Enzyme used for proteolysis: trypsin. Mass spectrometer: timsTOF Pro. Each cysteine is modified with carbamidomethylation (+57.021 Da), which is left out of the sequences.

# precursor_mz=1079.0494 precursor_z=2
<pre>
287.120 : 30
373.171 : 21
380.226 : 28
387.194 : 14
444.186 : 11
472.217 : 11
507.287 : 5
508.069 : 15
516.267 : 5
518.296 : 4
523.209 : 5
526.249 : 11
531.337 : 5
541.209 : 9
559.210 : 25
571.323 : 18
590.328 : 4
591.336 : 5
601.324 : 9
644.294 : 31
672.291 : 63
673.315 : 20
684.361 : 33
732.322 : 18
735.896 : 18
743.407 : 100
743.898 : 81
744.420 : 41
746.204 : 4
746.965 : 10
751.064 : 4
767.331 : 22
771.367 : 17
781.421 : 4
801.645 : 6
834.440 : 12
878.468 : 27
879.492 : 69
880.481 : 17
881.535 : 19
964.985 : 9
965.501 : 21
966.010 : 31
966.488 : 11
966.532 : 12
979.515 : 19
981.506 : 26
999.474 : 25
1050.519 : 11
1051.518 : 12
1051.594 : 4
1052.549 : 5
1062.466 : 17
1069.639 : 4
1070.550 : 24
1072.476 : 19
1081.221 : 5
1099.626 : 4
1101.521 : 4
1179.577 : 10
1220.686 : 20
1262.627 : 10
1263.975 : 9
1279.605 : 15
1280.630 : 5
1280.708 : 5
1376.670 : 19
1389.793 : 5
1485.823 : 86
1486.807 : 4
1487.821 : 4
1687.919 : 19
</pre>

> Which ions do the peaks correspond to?
y3+ (387.194), y6+ (684.361), y7+ (781.421), y8+ (878.468), y9+ (979.515), y11+ (1220.686), y14+ (1485.823), y14++ (743.407), y18++ (964.985), b4+ (472.217), b6+ (672.291), b10+ (1050.519), b12+ (1279.605), b13+ (1376.670), y16-H2O++ (834.440), b12-NH3+ (1262.627), parent-NH3++ (1070.550), internal WGAE (444.186), internal PPALQ (507.287), b10+ isotope (1051.518)

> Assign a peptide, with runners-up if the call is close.
DIWGAEPPALQTPPPSLPRD - 0.99

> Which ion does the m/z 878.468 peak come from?
m/z 878.468 represents y8+, namely the last 8 residues (PPPSLPRD), charge 1+.